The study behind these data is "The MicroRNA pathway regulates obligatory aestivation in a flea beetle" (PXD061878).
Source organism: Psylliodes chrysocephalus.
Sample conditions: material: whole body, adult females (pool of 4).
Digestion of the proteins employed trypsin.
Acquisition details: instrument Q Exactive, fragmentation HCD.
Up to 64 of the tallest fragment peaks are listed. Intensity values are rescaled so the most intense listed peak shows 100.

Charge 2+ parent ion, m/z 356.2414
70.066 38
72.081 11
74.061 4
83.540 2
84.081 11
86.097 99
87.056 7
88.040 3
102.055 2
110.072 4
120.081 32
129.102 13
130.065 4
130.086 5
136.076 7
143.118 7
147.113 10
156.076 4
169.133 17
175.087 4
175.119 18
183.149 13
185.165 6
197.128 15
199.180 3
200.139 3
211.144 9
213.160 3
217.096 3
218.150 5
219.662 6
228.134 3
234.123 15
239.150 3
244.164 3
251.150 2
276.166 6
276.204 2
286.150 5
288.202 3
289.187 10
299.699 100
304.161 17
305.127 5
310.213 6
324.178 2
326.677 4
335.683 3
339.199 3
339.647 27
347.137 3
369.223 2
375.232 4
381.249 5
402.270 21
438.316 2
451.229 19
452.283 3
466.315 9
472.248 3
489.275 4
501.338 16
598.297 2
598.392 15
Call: LPVIAAK
Chance of being right: 0.99
Mods: none | Precursor error: -1.1 ppm | Order not fixed by the main ion series: none
Fragment assignments: 70.066 (imm(P)); 72.081 (imm(V)); 84.081 (imm(K-NH3)); 86.097 (imm(L/I)); 129.102 (y1-H2O); 130.086 (y1-NH3); 147.113 (y1); 169.133 (PV-CO internal); 183.149 (a2); 185.165 (VI-CO internal); 197.128 (PV internal); 200.139 (y2-H2O); 211.144 (b2); 213.160 (VI internal); 218.150 (y2); 289.187 (y3); 299.699 (y6++); 310.213 (b3); 381.249 (PVIA internal); 402.270 (y4); 452.283 (PVIAA internal); 501.338 (y5); 598.392 (y6)